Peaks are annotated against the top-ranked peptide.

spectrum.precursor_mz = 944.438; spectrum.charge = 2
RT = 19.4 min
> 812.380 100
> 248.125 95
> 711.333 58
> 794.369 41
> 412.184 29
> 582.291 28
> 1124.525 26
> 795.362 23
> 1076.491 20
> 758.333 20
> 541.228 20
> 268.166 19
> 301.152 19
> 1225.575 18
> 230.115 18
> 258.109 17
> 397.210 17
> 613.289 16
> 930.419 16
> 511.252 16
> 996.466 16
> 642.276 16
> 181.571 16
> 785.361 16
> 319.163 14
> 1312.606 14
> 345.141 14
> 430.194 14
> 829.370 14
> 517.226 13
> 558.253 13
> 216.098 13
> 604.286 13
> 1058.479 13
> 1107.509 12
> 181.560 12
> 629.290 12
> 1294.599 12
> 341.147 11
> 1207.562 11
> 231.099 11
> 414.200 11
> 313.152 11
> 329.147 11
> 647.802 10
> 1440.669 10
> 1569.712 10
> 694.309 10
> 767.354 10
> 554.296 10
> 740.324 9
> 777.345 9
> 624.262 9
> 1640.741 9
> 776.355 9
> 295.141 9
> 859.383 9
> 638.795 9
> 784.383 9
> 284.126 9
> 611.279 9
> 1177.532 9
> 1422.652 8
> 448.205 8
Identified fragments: 216.098 is int. SQ; 230.115 is y2-H2O; 231.099 is y2-NH3; 248.125 is y2; 258.109 is int. QE; 268.166 is b2; 295.141 is int. PSQ-H2O; 301.152 is y3-H2O; 313.152 is int. PSQ; 319.163 is y3; 329.147 is int. QEA; 341.147 is int. PEN; 345.141 is int. SQE; 397.210 is b3; 412.184 is int. PENA; 414.200 is int. TPSQ; 430.194 is y4-H2O; 448.205 is y4; 511.252 is b4; 541.228 is int. PENAE; 554.296 is a5; 558.253 is y5-H2O; 582.291 is b5; 604.286 is b11-H2O++; 613.289 is b11++; 629.290 is int. PSQTSQ; 642.276 is int. PENAET; 647.802 is b12-H2O++; 694.309 is b6-NH3; 711.333 is b6; 776.355 is b14-H2O++; 784.383 is a7; 785.361 is b14++; 794.369 is b7-H2O; 795.362 is b7-NH3; 812.380 is b7; 996.466 is b9; 1058.479 is y10-H2O; 1076.491 is y10; 1107.509 is b10-NH3; 1124.525 is b10; 1177.532 is y11; 1207.562 is b11-H2O; 1225.575 is b11; 1294.599 is b12-H2O; 1312.606 is b12; 1422.652 is b13-H2O; 1440.669 is b13; 1569.712 is b14; 1640.741 is b15
Candidate sequences: {"K(ac)PENAETPSQTSQEATQ": 0.50, "(ac)-KPENAETPSQTSQEATQ": 0.50}
Too few site-determining ions to place the modification firmly.
Protein match: Sterol 24-C-methyltransferase ERG6 (ERG6, P25087); Position in protein: 367-383; Protein's organism: Saccharomyces cerevisiae; Precursor neutral mass: 1886.861 Da

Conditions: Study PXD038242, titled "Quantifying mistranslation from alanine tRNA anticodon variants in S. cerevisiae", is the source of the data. Sample species: Saccharomyces cerevisiae. Sample details: material: cells; medium: medium lacking leucine and uracil. The enzyme used for digestion was trypsin. Instrument: Orbitrap Eclipse (fragmentation by HCD).